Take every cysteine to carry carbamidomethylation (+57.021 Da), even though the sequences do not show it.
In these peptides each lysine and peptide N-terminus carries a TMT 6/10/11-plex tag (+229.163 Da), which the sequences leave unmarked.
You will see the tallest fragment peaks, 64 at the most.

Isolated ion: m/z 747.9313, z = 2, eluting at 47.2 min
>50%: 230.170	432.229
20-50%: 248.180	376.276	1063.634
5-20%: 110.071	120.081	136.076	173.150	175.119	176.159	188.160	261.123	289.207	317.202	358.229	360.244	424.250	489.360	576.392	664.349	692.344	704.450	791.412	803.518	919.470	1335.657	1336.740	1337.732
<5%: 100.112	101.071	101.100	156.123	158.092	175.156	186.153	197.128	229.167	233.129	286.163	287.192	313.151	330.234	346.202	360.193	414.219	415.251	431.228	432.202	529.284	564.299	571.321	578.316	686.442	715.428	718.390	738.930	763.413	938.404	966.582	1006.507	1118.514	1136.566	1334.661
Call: SDPYVQSLK - confident, 99%
Mods: only the fixed ones
Calculated mass: 1493.8495 Da
Precursor mass error: -1.0 ppm
Bond coverage: 8 of 8
Source protein: Heat shock protein 4b (HSPA4, A0A669EYP9)
Location: 115-123
Order not shown by the fragments: none
Fragment annotation:
mz,ion
432.229,b2
230.170,intact tag
376.276,y1
1063.634,y7
576.392,y3
317.202,b1
704.450,y4
692.344,b4
136.076,imm(Y)
791.412,b5
803.518,y5
489.360,y2
919.470,b6
289.207,a1
664.349,a4
261.123,internal PY
414.219,b2-H2O
966.582,y6
233.129,internal PY-CO
360.193,internal PYV
101.071,imm(Q)
529.284,b3
738.930,precursor-H2O^2
1006.507,b7
686.442,y4-H2O

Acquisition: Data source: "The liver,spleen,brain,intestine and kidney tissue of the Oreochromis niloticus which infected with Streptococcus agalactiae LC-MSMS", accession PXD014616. Source organism: Oreochromis niloticus niloticus. Sample conditions: fraction: 10. Cleaved with trypsin. MS2 spectra: HCD, acquired on Q Exactive.